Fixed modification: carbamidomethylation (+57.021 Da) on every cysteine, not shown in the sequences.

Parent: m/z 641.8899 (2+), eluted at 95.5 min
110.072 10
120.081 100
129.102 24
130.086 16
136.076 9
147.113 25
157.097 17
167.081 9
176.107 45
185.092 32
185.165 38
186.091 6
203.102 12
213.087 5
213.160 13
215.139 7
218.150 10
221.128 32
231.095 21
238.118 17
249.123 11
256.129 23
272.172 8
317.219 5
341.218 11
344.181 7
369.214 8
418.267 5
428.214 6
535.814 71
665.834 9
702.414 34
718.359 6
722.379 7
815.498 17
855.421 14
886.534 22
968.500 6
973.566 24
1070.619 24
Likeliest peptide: VLPSAIGNLTGLK (99%)
Elemental formula: C58H103N15O17 | Theoretical neutral mass: 1281.7656 Da | Precursor mass error: -0.3 ppm | Bond coverage: 8 of 12 | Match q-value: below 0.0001 | Species: Nematostella vectensis | Precursor neutral mass: 1281.765 Da
Interpreted peaks:
535.814 → y11(2+)
185.165 → a2
702.414 → y7
147.113 → y1
1070.619 → y11
129.102 → y1-18
973.566 → y10
256.129 → internal PSA
886.534 → y9
238.118 → internal PSA-18
815.498 → y8
130.086 → y1-17
213.160 → b2
369.214 → internal LPSA
418.267 → y4
317.219 → y3

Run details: Source species: Nematostella vectensis. The enzyme used for digestion was trypsin. The spectra come from Q Exactive, and fragmentation was by HCD.